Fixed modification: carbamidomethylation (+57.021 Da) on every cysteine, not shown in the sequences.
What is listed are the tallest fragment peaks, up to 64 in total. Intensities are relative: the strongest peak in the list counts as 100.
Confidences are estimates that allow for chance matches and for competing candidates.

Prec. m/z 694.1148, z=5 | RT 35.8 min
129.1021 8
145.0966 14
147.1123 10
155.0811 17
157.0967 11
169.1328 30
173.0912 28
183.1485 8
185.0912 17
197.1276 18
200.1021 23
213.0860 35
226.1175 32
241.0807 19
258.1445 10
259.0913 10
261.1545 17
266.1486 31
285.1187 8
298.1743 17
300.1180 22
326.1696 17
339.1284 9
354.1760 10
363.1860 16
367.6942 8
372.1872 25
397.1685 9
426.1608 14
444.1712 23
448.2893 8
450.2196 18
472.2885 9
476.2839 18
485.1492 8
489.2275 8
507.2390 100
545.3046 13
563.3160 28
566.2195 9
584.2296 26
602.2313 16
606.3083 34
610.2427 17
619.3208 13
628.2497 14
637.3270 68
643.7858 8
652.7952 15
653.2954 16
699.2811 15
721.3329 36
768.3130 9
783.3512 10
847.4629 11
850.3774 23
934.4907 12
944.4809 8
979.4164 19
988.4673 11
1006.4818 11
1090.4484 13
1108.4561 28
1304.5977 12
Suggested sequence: ATAQPPAPLSPDSGSPSPDSGSASPVEEEDVGSSEK 90%
Mods: none
Chemical formula: C143H224N38O62
Precursor mass error: -4.8 ppm
Matched intensity: 79%
Source protein: Tripartite motif-containing protein 16 (TRIM16, O95361)
Position in protein: 15-50
Species: Homo sapiens
Assignments: y(1)-H2O (129.1021), a(2) (145.0966), y(1) (147.1123), b(2)-H2O (155.0811), internal-VG (157.0967), internal-PV-CO (169.1328), b(2) (173.0912), internal-SP (185.0912), internal-PV (197.1276), internal-AQ (200.1021), internal-PD (213.0860), b(3)-H2O (226.1175), internal-EE-H2O (241.0807), y(2)-H2O (258.1445), internal-EE (259.0913), internal-PPA (266.1486), internal-PLS (298.1743), internal-SPD (300.1180), internal-PVE (326.1696), b(4)-H2O (354.1760), y(3) (363.1860), b(4) (372.1872), internal-PSPD (397.1685), internal-PDSGS (444.1712), y(4) (450.2196), internal-PPAPL (476.2839), y(5)-H2O (489.2275), y(5) (507.2390), internal-PPAPLS (563.3160), y(6) (606.3083), b(7)-H2O (619.3208), b(7) (637.3270), y(12)-H2O++ (643.7858), y(12)++ (652.7952), y(12)++ iso1 (653.2954), internal-PVEEED (699.2811), y(7) (721.3329), b(9) (847.4629), y(8) (850.3774), b(10) (934.4907), y(9) (979.4164), y(10)-H2O (1090.4484), y(10) (1108.4561)

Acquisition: The sample is from Homo sapiens. Proteolysis was carried out with trypsin. MS/MS fragmentation: HCD.